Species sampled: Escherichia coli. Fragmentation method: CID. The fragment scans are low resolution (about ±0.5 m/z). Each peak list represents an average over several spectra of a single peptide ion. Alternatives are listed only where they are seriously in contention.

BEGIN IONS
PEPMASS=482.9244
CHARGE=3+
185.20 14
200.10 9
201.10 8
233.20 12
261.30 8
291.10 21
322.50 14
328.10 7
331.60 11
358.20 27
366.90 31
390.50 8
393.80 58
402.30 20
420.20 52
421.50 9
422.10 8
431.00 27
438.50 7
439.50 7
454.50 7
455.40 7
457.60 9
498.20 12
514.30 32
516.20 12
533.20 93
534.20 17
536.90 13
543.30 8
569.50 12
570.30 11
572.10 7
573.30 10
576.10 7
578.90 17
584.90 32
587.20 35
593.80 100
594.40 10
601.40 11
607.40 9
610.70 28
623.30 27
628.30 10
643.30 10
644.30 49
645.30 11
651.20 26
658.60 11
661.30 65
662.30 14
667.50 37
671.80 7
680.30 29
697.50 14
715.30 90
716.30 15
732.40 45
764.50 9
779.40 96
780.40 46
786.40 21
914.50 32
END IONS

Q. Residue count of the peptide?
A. Residues: 15.

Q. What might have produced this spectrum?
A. IFGPTAGAAQLEGSK
Confidence: confident
Could also be: -

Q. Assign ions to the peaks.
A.
291.10	y3
420.20	y4
533.20	y5
661.30	y6
732.40	y7
366.90	y7(2+)
402.30	y8(2+)
431.00	y9(2+)
593.80	y13(2+)
667.50	y14(2+)
261.30	b2
516.20	b5
587.20	b6
644.30	b7
715.30	b8
786.40	b9
393.80	b9(2+)
914.50	b10
514.30	b11(2+)
578.90	b12(2+)
607.40	b13(2+)
643.30	y6-H2O
498.20	b5-H2O
233.20	a2
534.20	y5 M+1
645.30	b7 M+1
662.30	y6 M+1
716.30	b8 M+1

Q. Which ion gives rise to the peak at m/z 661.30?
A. m/z 661.30 corresponds to y6, i.e. the last 6 residues (QLEGSK), charge 1+.

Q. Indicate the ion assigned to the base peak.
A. mz=593.80; ion=y13(2+); description=the last 13 residues (GPTAGAAQLEGSK), charge 2+

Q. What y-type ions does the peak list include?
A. y3, y4, y5, y6, y7, y8, y9, y13 and y14.

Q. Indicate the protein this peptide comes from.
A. Phosphoribosylamine--glycine ligase (purD, P15640), residues 91 to 105.